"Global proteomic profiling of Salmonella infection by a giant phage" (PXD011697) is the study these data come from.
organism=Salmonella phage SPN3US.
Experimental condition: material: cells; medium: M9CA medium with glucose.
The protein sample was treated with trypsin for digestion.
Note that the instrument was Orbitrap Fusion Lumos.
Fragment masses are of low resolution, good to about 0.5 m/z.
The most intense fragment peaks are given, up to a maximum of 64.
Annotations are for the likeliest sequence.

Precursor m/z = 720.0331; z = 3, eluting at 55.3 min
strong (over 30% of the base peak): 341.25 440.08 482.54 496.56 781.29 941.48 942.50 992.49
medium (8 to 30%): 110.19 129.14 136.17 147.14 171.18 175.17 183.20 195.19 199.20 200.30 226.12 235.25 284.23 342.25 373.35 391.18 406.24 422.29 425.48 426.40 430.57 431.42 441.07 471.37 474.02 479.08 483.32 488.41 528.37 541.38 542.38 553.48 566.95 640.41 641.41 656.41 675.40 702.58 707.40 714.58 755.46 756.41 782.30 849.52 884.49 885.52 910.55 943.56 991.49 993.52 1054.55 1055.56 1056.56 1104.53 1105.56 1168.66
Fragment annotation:
ion	m/z
y1+ +K	147.14
y2+ +H	284.23
y3+ +G	341.25
y3++	171.18
y5+ +TV	541.38
y6+ +V	640.41
y7+ +D	755.46
y8+ +E	884.49
y9+ +G	941.48
y9++	471.37
y10+ +I	1054.55
y19++	992.49
b2+ +SS	175.17
b8+	781.29
b8++	391.18
b10+ +PL	991.49
b10++	496.56
b11+ +I	1104.53
b14++ +IGE	702.58
y1-H2O+	129.14
y4-H2O+	422.29
b9++ or y4+	440.08
immonium H	110.19
Likeliest peptide: SSSNPHGNPLIIGEDVTVGHK
Confidence: 99%
Mods: none | Chemical formula: C92H148N28O32 | Error: -1.8 ppm | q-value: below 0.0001